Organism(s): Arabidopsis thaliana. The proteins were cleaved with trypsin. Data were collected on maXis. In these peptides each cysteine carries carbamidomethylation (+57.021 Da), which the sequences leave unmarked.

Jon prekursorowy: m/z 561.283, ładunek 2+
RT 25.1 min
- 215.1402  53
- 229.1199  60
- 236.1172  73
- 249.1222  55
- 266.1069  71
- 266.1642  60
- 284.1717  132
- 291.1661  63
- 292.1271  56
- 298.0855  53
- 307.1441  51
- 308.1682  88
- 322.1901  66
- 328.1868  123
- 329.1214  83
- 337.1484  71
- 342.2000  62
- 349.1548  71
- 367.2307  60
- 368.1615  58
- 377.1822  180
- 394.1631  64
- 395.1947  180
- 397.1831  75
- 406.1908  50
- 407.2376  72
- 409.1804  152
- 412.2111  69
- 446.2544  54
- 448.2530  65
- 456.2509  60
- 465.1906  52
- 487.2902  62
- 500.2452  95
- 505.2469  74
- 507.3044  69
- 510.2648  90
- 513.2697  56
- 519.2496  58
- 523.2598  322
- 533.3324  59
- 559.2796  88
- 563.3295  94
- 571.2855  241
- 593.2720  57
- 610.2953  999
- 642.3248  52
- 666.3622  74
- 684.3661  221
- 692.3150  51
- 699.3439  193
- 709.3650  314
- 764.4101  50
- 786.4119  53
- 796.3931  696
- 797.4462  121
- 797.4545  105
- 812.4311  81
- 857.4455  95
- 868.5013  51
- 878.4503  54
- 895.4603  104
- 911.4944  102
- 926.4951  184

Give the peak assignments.
523.2598 is y5; 610.2953 is y6; 709.3650 is y7; 796.3931 is y8; 895.4603 is y9; 593.2720 is y6-NH3; 878.4503 is y9-NH3; 395.1947 is b4-H2O; 292.1271 is internal GYA

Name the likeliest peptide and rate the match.
EPVSVSGGYAR (99%)

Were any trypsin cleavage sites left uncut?
Missed sites: 0.

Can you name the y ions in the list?
y5, y6, y7, y8 and y9.

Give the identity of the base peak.
m/z 610.2953 corresponds to y6, i.e. the last 6 residues (SGGYAR), charge 1+.